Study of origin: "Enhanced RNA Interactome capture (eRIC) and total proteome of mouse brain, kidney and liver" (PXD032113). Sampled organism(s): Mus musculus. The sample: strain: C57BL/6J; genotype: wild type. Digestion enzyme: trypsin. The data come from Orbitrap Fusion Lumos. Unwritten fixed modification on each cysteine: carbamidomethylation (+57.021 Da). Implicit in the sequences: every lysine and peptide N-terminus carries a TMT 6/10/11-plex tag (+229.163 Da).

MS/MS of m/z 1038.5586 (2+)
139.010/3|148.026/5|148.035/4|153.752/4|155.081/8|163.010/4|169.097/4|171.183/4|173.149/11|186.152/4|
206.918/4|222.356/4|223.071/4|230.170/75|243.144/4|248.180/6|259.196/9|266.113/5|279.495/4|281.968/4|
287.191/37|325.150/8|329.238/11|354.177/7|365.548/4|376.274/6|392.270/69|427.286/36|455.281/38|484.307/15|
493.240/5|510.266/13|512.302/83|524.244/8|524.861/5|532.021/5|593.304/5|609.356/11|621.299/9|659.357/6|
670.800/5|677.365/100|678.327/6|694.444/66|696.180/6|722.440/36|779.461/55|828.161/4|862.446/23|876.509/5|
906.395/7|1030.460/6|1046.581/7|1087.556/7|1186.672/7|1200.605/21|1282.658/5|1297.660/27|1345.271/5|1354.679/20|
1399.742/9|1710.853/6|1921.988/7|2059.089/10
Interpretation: not identified